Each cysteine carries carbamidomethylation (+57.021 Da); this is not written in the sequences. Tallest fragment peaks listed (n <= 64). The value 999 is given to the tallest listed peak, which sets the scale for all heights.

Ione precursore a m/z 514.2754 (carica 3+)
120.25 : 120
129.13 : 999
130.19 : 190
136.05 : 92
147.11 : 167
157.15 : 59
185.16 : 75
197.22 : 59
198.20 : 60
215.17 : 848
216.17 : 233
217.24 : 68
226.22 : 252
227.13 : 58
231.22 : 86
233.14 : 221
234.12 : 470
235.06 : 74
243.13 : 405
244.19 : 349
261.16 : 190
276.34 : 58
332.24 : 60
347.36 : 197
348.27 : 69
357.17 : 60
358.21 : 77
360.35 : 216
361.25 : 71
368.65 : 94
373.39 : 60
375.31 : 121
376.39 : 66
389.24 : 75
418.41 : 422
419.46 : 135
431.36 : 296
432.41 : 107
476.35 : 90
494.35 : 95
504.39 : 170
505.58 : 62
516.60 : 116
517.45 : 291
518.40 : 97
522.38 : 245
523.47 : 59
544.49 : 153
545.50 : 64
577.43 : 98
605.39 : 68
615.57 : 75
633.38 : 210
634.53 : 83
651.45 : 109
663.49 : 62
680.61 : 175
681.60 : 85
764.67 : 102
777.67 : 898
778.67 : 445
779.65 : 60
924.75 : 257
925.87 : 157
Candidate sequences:
1. LEMDKFPYVALSK [0.99]
Modified residues: none
Chemical formula: C72H113N15O20S
Explained intensity: 59%
Backbone bonds with an ion: 9 of 12
Measured neutral mass: 1539.804 Da
Order not fixed by the main ion series: L1-E2, M3-K5
Interpreted peaks: 129.13 = y1-H2O, 777.67 = y7, 215.17 = a2, 234.12 = y2, 778.67 = y7 isotope, 418.41 = y4, 243.13 = b2, 431.36 = b7++, 517.45 = y5, 924.75 = y8, 347.36 = y3, 680.61 = y6, 147.11 = y1, 925.87 = y8 isotope, 419.46 = y4 isotope, 120.25 = imm. F, 764.67 = b6, 518.40 = y5 isotope, 136.05 = imm. Y, 681.60 = y6 isotope, 389.24 = y7++, 663.49 = y6-NH3

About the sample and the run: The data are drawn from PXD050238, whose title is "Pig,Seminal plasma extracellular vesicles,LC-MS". Origin (species): Sus scrofa domesticus. Recorded for this sample: strain: Yorkshire; material: seminal plasma extracellular vesicles; extract: ultracentrifugation-isolated vesicles, urea lysis, FASP trypsin digest. enzyme=trypsin. MS2 spectra: HCD, acquired on Orbitrap Fusion. Fragments were measured at unit resolution, so match them within 0.5 m/z.